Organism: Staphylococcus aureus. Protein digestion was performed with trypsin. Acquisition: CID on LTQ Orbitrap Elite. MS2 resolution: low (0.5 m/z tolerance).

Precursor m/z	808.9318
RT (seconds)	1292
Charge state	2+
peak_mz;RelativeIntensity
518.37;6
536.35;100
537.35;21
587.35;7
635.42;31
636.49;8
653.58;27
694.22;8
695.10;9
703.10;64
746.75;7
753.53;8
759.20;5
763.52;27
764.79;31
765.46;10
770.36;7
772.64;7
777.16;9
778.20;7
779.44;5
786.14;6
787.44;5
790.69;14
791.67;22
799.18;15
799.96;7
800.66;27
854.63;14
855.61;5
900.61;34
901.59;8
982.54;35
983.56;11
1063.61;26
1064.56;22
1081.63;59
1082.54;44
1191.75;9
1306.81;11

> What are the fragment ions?
| m/z | ion |
|---|---|
| 536.35 | y4 |
| 703.10 | y11++ |
| 1081.63 | b9 |
| 1082.54 | b9 iso1 |
| 982.54 | b8 |
| 900.61 | y7 |
| 635.42 | y5 |
| 653.58 | y10++ |
| 763.52 | y6 |
| 1063.61 | y8 |
| 1064.56 | y8 iso1 |
| 854.63 | b7 |
| 983.56 | b8 iso1 |
| 1191.75 | y9 |
| 636.49 | y5 iso1 |
| 901.59 | y7 iso1 |
| 587.35 | y9-H2O++ |
| 518.37 | y4-H2O |
| 855.61 | b7 iso1 |

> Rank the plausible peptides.
VIVNQYHQVPTYR, 99%